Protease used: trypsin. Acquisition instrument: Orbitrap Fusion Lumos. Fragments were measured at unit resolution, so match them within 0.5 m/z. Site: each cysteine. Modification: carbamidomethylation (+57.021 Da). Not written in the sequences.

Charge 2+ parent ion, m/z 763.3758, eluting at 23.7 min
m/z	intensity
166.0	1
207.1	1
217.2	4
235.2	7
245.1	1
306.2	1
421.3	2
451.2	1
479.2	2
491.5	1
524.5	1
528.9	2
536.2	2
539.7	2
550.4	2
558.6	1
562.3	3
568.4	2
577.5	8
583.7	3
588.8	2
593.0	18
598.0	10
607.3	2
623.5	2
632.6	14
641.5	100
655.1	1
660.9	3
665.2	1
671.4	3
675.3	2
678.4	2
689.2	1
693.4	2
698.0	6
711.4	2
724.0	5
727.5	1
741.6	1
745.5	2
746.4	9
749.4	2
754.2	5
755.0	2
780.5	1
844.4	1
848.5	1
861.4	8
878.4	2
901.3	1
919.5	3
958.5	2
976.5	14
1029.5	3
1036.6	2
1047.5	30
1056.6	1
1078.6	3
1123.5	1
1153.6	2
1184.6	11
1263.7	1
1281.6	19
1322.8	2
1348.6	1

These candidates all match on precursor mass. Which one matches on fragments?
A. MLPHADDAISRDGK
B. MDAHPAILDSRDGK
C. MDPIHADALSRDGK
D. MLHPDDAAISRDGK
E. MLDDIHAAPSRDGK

Candidate A: MLPHADDAISRDGK. The counts of b and y ions that match are 18 for A, 5 for B, 8 for C, 12 for D and 8 for E.

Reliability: 99%
Fragment annotation:
- a2, 217.2
- y5, 562.3
- y11++, 593.0
- y12-H2O++, 632.6
- y12++, 641.5
- y6, 675.3
- y13++, 698.0
- y7, 746.4
- y8, 861.4
- y9, 976.5
- y10-H2O, 1029.5
- y10, 1047.5
- y11, 1184.6
- y12, 1281.6